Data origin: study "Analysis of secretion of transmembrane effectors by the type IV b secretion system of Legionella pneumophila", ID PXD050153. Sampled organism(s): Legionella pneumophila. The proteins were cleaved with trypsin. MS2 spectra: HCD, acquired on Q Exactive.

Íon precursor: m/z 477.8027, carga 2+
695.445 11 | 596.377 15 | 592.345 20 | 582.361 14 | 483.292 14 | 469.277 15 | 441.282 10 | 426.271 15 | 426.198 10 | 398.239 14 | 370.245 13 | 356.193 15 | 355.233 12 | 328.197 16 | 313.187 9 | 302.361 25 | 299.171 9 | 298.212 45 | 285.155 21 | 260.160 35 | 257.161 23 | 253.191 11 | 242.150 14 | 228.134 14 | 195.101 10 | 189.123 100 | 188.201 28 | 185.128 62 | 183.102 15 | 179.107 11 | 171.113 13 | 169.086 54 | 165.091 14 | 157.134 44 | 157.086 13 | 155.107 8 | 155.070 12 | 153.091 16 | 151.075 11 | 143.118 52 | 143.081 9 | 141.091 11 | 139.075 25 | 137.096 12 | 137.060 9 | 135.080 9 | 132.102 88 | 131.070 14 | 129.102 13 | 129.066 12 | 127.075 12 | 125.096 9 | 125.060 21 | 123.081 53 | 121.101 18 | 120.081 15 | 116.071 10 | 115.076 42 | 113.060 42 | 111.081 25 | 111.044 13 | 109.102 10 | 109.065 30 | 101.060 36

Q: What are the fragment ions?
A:
132.102	y1 +L
189.123	y2 +G
260.160	y3 +A
185.128	b2 +AL
298.212	b3 +I
596.377	b7
695.445	b8 +V
171.113	y2-H2O
242.150	y3-H2O
157.134	a2
228.134	AGV internal
285.155	GAGV internal
299.171	LGAG internal
355.233	ILGA internal

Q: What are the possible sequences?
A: ALILGAGVAGL (0.99)

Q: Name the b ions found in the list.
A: b2, b3, b7 and b8.

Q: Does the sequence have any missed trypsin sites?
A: Count: 0.

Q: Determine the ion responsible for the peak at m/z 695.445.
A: Ion b8 is the peak at m/z 695.445: the first 8 residues (ALILGAGV), charge 1+.